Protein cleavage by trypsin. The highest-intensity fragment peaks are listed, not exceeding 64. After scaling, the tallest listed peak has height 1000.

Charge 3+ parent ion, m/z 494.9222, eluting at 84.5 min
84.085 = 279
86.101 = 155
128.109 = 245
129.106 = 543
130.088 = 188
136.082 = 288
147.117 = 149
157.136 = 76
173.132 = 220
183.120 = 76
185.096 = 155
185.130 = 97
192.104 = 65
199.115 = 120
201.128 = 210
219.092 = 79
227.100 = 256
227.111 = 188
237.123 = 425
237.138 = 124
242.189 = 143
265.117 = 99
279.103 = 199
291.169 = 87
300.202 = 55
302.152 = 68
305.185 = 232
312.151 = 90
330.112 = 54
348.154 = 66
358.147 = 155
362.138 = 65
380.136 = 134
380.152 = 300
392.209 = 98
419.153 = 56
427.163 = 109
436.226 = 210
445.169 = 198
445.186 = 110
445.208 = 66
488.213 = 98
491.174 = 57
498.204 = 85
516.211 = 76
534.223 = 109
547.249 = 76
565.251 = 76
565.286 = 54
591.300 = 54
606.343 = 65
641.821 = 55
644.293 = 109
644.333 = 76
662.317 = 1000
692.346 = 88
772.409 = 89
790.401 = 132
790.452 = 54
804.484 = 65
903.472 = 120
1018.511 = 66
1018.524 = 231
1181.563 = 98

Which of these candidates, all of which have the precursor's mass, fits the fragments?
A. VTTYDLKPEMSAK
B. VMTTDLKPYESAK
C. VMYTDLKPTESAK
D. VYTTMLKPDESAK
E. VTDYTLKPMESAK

A: VTTYDLKPEMSAK.

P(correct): 99%
Assigned peaks: 130.09 [y(1)-NH3]; 173.13 [a(2)]; 305.19 [y(3)]; 436.23 [y(4)]; 516.21 [internal PEMSA]; 547.25 [y(5)-H2O]; 591.30 [y(10) 2+]; 641.82 [y(11) 2+]; 662.32 [y(6)]; 692.35 [y(12) 2+]; 772.41 [y(7)-H2O]; 790.40 [y(7)]; 1018.52 [y(9)]